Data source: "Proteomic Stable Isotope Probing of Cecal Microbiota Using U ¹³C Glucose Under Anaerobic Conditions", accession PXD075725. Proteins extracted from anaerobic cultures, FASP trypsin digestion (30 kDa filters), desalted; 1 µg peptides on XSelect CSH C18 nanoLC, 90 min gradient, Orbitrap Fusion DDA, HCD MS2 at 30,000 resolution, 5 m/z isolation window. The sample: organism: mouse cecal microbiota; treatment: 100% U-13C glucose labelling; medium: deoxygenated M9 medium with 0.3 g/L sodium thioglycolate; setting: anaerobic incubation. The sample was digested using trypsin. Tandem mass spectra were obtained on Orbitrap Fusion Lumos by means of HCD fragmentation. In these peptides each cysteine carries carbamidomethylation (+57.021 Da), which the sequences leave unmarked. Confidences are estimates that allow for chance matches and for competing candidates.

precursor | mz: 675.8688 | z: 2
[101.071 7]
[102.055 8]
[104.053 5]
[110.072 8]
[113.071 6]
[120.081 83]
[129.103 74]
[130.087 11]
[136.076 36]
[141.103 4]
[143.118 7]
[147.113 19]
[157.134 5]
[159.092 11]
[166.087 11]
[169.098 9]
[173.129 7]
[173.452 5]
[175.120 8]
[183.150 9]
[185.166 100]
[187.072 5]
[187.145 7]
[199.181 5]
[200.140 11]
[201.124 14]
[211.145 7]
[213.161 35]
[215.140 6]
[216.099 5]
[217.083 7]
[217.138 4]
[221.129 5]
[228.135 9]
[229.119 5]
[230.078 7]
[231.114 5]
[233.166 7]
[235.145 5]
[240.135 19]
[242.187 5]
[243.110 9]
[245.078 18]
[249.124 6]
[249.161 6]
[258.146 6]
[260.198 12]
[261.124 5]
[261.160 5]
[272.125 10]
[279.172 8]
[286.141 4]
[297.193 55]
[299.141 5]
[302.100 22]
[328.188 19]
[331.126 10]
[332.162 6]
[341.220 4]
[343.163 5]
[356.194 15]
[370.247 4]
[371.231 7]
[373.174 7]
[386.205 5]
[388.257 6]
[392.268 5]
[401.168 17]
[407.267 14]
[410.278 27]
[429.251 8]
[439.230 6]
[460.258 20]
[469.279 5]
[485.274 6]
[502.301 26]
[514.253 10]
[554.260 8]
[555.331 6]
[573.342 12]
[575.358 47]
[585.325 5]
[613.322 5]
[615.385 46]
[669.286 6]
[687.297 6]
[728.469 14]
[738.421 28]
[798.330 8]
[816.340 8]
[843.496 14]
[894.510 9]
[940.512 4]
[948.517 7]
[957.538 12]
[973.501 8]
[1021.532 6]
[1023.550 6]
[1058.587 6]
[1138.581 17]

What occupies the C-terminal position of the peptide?
Residue: phenylalanine (F).

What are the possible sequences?
1) LVDEGVYPAKLF [very strong]

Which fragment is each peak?
E immonium at 102.055, F immonium at 120.081, Y immonium at 136.076, y1 at 166.087, a2 at 185.166, b2 at 213.161, y2-H2O at 261.160, y2 at 279.172, int(EGV) at 286.141, int(PAK) at 297.193, int(DEG) at 302.100, b3 at 328.188, int(YPA) at 332.162, int(VDEG) at 401.168, y3 at 407.267, int(PAKL) at 410.278, int(YPAK) at 460.258, b5 at 514.253, y5 at 575.358, a6 at 585.325, b6 at 613.322, y6 at 738.421, y8 at 894.510, y9 at 1023.550, y10 at 1138.581

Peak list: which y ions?
y1, y2, y3, y5, y6, y8, y9 and y10.